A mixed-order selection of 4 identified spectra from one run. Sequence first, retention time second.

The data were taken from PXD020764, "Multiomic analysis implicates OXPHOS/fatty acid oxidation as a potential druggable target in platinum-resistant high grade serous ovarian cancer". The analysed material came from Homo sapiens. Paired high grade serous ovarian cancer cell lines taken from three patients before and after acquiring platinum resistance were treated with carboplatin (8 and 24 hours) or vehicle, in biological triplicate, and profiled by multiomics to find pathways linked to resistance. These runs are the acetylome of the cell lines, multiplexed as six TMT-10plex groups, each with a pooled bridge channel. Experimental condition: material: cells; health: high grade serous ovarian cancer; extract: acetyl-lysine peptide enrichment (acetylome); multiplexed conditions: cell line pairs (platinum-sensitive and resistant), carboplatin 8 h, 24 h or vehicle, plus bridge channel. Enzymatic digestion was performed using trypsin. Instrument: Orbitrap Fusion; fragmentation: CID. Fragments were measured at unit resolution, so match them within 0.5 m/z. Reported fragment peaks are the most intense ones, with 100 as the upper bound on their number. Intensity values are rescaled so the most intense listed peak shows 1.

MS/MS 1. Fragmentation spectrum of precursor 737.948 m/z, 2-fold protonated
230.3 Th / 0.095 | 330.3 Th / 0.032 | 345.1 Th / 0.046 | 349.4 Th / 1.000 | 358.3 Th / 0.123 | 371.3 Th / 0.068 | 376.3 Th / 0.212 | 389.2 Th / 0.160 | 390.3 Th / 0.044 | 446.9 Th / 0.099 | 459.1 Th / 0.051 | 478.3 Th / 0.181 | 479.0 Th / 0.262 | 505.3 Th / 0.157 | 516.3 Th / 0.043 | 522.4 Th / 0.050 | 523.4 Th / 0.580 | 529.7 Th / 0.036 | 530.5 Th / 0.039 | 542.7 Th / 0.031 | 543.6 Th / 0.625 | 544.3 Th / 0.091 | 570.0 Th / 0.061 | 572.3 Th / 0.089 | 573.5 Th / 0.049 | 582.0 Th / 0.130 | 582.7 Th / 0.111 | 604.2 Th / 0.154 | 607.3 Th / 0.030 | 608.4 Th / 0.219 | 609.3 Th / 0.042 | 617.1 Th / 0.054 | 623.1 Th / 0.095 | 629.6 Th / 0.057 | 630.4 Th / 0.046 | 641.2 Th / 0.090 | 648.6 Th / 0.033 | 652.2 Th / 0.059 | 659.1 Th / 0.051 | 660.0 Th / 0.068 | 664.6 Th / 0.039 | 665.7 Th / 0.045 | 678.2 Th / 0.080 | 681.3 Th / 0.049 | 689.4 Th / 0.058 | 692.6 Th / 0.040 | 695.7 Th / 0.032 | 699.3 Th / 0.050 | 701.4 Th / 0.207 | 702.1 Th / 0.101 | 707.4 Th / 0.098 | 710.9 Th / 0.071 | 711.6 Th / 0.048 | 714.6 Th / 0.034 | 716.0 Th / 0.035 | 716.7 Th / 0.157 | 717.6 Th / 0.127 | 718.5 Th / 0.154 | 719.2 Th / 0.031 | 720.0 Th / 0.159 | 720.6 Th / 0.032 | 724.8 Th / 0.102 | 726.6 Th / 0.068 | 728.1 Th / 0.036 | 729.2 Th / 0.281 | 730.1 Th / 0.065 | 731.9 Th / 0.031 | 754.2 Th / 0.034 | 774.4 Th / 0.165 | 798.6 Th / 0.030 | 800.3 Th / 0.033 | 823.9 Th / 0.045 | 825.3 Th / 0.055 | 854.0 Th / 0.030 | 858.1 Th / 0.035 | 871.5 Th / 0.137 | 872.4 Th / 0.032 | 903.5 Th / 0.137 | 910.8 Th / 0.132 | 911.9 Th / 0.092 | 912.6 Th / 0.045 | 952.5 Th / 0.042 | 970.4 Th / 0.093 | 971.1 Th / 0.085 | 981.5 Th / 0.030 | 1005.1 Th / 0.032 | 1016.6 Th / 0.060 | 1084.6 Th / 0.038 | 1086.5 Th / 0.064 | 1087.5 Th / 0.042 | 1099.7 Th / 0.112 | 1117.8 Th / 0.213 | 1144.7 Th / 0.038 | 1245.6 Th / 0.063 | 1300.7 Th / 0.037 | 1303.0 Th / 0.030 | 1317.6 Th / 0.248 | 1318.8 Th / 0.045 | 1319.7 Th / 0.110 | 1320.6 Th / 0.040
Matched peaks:
376.3 y1 +K[TMT6plex]
505.3 y2 +E
604.2 y3 +V
774.4 y4 +K[Acetyl]
903.5 y5 +E
1016.6 y6 +L
1117.8 y7 +T
459.1 b2 +[TMT6plex]-QT
572.3 b3 +L
701.4 b4 +E
871.5 b5 +K[Acetyl]
970.4 b6 +V
952.5 b6-H2O
330.3 a1
358.3 b1 or y1-H2O
1099.7 b7 or y7-H2O
729.2 parent-H2O++
872.4 b5 isotope
Best match: [TMT6plex]-QTLEK[Acetyl]VEK[TMT6plex]
Estimated confidence: 0.99
RT (min): 44.8

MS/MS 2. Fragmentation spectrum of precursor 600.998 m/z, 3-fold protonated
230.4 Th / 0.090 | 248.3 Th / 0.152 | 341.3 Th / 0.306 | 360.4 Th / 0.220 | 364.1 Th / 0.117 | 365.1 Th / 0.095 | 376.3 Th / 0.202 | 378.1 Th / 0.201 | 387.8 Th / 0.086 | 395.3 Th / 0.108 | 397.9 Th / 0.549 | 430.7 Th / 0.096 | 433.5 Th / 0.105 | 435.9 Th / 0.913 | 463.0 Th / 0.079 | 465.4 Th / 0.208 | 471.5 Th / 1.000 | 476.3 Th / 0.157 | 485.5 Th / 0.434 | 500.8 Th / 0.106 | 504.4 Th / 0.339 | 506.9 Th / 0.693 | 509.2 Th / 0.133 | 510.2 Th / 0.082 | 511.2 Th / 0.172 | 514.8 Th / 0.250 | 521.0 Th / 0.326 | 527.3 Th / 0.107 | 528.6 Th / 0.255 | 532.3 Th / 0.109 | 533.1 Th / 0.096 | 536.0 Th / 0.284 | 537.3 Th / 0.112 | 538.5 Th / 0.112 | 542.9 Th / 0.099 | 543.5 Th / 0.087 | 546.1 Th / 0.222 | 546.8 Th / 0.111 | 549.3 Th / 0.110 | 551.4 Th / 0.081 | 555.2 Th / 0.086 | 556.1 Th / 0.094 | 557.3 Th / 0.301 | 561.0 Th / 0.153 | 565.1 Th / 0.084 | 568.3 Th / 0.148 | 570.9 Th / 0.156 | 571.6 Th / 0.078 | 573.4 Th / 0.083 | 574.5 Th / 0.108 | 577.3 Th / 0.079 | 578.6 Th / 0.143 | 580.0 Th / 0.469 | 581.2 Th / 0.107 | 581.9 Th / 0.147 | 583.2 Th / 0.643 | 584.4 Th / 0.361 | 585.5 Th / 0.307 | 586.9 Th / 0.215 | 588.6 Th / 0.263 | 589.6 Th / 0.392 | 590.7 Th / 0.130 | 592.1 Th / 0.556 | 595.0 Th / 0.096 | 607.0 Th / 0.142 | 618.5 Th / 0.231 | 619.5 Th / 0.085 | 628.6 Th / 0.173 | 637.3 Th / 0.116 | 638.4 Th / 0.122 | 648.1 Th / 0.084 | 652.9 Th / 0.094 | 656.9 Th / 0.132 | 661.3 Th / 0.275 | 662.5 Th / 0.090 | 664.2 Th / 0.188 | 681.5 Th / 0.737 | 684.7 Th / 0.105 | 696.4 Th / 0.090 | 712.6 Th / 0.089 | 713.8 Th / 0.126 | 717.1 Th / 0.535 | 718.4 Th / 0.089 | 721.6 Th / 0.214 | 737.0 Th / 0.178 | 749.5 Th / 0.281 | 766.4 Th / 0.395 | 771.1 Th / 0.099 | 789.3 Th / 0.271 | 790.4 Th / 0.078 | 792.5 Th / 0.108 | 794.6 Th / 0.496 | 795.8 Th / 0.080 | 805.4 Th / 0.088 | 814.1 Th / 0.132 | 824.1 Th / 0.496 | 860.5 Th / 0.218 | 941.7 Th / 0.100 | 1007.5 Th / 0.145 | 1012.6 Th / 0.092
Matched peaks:
661.3 y6
789.3 y7 +Q
395.3 y7++
860.5 y8 +A
430.7 y8++
1007.5 y9 +F
504.4 y9++
561.0 y10++ +I
681.5 b4
341.3 b4++
794.6 b5 +I
397.9 b5++
941.7 b6 +F
471.5 b6++
1012.6 b7 +A
506.9 b7++
570.9 b8++ +Q
628.6 b9++ +D
656.9 b10++ +G
721.6 b11++ +E
814.1 b13++ +GQ
790.4 y7 isotope
Best match: [TMT6plex]-APLK[Acetyl]IFAQDGEGQR
Estimated confidence: 0.99
RT (min): 84.9

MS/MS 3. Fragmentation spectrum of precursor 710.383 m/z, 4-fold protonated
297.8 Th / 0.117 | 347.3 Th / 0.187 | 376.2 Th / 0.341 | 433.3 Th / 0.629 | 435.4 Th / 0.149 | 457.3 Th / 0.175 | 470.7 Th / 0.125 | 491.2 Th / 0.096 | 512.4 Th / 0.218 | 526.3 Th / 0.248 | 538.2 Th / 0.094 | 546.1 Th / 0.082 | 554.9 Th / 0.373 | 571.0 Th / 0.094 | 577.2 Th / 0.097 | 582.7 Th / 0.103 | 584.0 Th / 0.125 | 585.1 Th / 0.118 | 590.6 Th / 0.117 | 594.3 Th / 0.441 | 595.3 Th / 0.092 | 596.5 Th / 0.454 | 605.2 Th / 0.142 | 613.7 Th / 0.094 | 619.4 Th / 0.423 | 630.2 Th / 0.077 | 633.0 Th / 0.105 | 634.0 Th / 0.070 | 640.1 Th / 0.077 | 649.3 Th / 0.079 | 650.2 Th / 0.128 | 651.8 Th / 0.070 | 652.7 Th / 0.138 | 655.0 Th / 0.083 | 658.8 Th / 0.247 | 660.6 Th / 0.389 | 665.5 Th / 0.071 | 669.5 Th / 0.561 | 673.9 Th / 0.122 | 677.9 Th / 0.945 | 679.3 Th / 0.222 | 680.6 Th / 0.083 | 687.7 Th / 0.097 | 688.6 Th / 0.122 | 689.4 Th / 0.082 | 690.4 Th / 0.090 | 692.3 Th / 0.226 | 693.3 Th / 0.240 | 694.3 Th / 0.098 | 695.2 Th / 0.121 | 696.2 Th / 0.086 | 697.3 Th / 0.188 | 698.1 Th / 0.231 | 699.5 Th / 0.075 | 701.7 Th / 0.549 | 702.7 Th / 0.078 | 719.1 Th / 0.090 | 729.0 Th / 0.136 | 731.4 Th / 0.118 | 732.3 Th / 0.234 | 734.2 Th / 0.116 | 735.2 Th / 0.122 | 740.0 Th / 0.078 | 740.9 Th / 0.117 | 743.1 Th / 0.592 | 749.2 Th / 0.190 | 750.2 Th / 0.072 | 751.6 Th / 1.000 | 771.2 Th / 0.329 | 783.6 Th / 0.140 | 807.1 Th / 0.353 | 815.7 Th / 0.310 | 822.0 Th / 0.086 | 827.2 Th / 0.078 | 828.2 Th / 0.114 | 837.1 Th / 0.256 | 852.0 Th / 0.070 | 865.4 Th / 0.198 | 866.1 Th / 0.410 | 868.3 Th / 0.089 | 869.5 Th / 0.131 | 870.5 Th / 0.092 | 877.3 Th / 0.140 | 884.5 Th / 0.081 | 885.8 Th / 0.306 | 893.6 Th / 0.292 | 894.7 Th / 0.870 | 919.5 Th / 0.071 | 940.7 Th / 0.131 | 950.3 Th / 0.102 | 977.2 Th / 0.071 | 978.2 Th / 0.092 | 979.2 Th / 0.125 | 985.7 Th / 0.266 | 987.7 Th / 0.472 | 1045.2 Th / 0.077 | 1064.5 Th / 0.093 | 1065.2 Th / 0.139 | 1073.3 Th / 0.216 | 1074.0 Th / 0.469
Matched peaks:
376.2 y1 +K[TMT6plex]
491.2 y2 +D
619.4 y3 +Q
732.3 y4 +L
869.5 y5 +H
940.7 y6 +A
649.3 y9++ +MLI
677.9 y10++ +G
751.6 y11++ +F
815.7 y12++ +Q
866.1 y13++ +T
894.7 y14++ +G
987.7 y15++ +W
1074.0 y17++ +GD
457.3 b2 +[TMT6plex]-LN
594.3 b3 +H
297.8 b3++
693.3 b4 +V
347.3 b4++
865.4 b6 +GD
433.3 b6++
526.3 b7++ +W
554.9 b8++ +G
669.5 b10++ +TQ
743.1 b11++ +F
771.2 b12++ +G
837.1 b13++ +M
893.6 b14++ +L
985.7 b16++ +IA
595.3 b3 isotope
694.3 b4 isotope
870.5 y5 isotope
Best match: [TMT6plex]-LNHVGDWGTQFGMLIAHLQDK[TMT6plex]
Estimated confidence: 0.99
RT (min): 149.9

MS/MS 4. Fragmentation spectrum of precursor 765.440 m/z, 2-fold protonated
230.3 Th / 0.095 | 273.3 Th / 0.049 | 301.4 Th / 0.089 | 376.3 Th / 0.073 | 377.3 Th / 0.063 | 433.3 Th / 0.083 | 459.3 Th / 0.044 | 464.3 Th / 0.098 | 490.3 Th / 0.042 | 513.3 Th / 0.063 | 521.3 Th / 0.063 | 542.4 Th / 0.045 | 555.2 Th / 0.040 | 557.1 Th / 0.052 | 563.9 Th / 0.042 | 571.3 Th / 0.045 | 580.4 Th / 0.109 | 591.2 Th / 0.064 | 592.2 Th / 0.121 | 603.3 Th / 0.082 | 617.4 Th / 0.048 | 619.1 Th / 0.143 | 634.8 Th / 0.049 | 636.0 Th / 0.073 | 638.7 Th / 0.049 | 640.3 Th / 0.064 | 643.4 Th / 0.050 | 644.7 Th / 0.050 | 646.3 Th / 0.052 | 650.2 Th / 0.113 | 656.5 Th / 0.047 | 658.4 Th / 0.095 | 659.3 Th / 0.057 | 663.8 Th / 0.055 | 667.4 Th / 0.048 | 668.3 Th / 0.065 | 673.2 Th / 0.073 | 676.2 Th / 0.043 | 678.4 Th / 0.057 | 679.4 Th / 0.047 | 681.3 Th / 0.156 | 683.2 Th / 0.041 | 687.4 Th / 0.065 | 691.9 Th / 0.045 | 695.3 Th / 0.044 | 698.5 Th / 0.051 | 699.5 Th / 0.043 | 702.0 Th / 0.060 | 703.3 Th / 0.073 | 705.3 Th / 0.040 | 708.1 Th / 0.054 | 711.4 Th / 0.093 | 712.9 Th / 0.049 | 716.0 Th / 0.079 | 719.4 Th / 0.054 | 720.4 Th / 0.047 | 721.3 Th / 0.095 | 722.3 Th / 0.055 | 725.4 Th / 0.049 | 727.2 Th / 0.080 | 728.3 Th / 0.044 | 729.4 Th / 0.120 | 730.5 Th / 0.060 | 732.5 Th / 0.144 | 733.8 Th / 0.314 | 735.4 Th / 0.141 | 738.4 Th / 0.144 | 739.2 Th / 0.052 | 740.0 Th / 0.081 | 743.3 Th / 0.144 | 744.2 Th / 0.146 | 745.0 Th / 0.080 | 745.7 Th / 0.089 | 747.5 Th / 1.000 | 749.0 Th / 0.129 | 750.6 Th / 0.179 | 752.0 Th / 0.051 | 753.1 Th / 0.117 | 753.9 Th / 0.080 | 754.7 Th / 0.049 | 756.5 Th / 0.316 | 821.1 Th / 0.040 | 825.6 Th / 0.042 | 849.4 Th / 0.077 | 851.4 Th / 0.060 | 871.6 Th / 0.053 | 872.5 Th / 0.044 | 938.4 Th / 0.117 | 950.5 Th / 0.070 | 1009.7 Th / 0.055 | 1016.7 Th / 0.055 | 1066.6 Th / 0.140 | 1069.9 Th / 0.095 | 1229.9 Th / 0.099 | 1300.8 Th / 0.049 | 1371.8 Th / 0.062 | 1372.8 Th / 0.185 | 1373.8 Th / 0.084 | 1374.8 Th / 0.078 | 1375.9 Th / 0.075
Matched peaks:
376.3 y1 +K[TMT6plex]
433.3 y2 +G
580.4 y3 +F
681.3 y4 +T
851.4 y5 +K[Acetyl]
938.4 y6 +S
1066.6 y8 +GA
301.4 b1 +[TMT6plex]-A
464.3 b2 +Y
521.3 b3 +G
592.2 b4 +A
849.4 b6 +SK[Acetyl]
950.5 b7 +T
756.5 parent-H2O++
Best match: [TMT6plex]-AYGASK[Acetyl]TFGK[TMT6plex]
Estimated confidence: 0.99
RT (min): 46.6